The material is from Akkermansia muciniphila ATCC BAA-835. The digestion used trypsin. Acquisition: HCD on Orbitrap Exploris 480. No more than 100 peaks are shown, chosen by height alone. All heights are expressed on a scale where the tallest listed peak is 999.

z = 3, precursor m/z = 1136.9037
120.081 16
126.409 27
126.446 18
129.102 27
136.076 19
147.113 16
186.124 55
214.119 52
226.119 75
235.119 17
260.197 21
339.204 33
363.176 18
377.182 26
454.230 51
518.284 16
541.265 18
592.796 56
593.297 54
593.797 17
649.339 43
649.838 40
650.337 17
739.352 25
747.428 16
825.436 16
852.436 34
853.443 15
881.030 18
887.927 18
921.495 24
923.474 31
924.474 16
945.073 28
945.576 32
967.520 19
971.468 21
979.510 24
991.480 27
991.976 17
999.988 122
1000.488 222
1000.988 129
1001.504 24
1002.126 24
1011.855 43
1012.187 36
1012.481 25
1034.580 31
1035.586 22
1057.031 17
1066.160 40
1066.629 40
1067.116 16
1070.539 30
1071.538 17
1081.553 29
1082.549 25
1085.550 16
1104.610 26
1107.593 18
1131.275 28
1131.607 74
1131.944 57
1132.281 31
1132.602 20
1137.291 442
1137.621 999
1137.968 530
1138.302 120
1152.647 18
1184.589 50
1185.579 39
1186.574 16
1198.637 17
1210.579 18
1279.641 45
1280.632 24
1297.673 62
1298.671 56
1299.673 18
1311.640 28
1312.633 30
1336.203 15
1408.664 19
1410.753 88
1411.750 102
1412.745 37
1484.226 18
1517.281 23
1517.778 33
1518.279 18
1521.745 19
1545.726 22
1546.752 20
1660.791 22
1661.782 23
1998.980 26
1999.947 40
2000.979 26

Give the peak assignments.
y1 at 147.11, y2 at 260.20, y4 at 518.28, y6 at 747.43, y8 at 967.52, y9 at 1081.55, y10 at 1210.58, y11 at 1311.64, y13 at 1545.73, y14 at 1660.79, y17 at 1998.98, y17++ at 999.99, b2 at 214.12, b3 at 377.18, b6 at 739.35, b7 at 852.44, b8 at 923.47, b9 at 1070.54, b10 at 1184.59, b10++ at 592.80, b11 at 1297.67, b11++ at 649.34, b12 at 1410.75, y1-H2O at 129.10, y17-NH3++ at 991.48, b11-H2O at 1279.64, a2 at 186.12, int LPQ at 339.20, int PHQ at 363.18, int PQID at 454.23, int PQIDS at 541.27, immonium F at 120.08, immonium Y at 136.08, b10++ iso1 at 593.30, b10++ iso2 at 593.80, b11++ iso1 at 649.84, b11++ iso2 at 650.34, b7 iso1 at 853.44, b8 iso1 at 924.47, y17-NH3++ iso1 at 991.98, y17++ iso1 at 1000.49, y17++ iso2 at 1000.99, b9 iso1 at 1071.54, y9 iso1 at 1082.55, b11 iso1 at 1298.67, b11 iso2 at 1299.67, y11 iso1 at 1312.63, b12 iso1 at 1411.75, b12 iso2 at 1412.75, y14 iso1 at 1661.78

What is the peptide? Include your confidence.
NVYPHQIAFNLLPQIDSFTENGYTKEELK
Posterior probability: 0.90